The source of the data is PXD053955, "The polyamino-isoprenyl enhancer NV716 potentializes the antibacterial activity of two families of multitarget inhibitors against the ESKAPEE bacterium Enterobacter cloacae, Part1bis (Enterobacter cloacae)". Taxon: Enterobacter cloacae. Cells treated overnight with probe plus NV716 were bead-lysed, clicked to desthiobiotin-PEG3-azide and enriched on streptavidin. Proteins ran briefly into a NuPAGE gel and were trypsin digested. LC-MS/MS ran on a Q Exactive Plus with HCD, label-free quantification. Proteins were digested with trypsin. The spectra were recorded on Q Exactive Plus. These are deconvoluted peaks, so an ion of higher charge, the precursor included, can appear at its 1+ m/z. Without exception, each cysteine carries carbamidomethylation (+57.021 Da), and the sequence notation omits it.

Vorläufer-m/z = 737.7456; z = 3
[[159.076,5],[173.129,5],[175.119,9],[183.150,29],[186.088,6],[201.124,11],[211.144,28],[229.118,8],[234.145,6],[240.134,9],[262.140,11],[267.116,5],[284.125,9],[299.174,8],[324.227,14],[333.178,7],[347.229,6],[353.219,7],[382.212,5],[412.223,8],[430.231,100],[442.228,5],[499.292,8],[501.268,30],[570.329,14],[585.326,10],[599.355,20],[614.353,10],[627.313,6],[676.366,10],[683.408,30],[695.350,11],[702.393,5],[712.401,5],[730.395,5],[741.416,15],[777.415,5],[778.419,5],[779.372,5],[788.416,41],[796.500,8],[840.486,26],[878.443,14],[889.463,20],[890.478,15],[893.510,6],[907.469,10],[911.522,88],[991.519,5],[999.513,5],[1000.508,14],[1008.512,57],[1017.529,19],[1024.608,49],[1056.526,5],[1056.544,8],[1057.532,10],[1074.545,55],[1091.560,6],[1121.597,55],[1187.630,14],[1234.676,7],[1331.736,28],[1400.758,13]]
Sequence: DIIKDVGVAIIGQTSSLAPADK
Assignment confidence: 0.99
PTMs: none; Chemical formula: C97H167N25O33; Matched intensity: 54%; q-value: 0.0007; Protein: Thymidine phosphorylase (deoA, A0A156Q694); Taxon: Enterobacter cloacae; Order taken from the database: D1-I2, I3-D5, V6-G7, D21-K22
Assignments: 262.140: y2; 333.178: y3; 430.231: y4; 501.268: y5; 614.353: y6; 788.416: y8; 889.463: y9; 1017.529: y10; 1074.545: y11; 1187.630: y12; 229.118: b2; 585.326: b5; 741.416: b7; 840.486: b8; 911.522: b9; 1024.608: b10; 412.223: y4-H2O; 999.513: y10-H2O; 1056.526: y11-H2O; 893.510: b9-H2O; 201.124: a2; 186.088: int GQ; 240.134: int APA; 284.125: int PAD; 299.174: int IGQ; 353.219: int LAPA